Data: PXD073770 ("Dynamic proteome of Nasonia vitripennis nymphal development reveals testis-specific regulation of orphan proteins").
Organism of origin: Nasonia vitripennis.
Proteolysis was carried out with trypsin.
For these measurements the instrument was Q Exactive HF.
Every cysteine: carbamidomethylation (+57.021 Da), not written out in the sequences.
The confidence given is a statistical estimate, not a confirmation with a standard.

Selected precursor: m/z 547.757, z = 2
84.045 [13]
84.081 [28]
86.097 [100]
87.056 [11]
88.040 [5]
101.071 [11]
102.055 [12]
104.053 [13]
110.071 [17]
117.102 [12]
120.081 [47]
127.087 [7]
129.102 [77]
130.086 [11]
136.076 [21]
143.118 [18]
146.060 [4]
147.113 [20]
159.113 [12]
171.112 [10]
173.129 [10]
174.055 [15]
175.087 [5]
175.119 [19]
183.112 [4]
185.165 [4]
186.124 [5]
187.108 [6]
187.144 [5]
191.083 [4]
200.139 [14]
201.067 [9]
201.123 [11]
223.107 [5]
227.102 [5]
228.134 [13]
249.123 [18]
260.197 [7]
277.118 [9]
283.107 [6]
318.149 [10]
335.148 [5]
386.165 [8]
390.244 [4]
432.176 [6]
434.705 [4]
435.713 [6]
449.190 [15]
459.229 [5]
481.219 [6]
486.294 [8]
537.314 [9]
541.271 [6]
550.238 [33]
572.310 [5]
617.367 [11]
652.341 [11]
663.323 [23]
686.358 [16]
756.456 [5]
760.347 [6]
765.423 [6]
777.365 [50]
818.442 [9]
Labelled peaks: 175.119 -> y1, 335.148 -> y2, 449.190 -> y3, 550.238 -> y4, 663.323 -> y5, 777.365 -> y6, 318.149 -> b2, 86.097 -> immonium L/I, 87.056 -> immonium N
Possible identities:
1. VW[Dioxidation]NLTNCR (good, 90%)
Elemental formula: C45H71N15O15S | Calculated monoisotopic mass: 1093.4975 Da | Share of listed intensity explained: 30% | Bonds covered: 6 of 7 | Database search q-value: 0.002 | From protein: Small ribosomal subunit protein RACK1 (100117752, A0A7M7QRJ8) | Precursor neutral mass: 1093.499 Da | Residues the ladder does not order: V1-W2